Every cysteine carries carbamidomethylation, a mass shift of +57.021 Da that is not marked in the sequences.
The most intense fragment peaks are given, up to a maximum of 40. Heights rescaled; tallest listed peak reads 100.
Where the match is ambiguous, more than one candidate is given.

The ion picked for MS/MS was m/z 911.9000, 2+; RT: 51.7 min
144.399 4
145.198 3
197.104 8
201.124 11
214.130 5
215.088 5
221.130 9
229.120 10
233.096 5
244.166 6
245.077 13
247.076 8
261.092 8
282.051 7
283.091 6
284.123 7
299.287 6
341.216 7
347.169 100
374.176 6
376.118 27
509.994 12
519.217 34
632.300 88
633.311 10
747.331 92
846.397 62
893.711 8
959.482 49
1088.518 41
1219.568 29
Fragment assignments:
y3 +GRD: 347.169
y5 +GD: 519.217
y6 +L: 632.300
y7 +D: 747.331
y8 +V: 846.397
y9 +L: 959.482
y10 +E: 1088.518
y11 +M: 1219.568
b2 +LD: 229.120
a2: 201.124
internal GR: 214.130
internal EM-CO: 233.096
internal DE: 245.077
internal DM: 247.076
internal EM: 261.092
internal MEL: 374.176
internal MDE: 376.118
Rank 1: LDMDEMELVDLGDGRD - 0.99
Formula: C73H119N19O31S2 | Monoisotopic mass: 1821.7761 Da | Precursor mass error: +5.1 ppm | Share of listed intensity explained: 86% | Cleavages seen: 9 of 15 | Protein match: Spermatogenesis-associated protein 13 (SPATA13, Q96N96) | Location: 502-517 | Taxon: Homo sapiens | Observed mass: 1821.785 Da

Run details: The material is from Homo sapiens. Fragmentation used: HCD.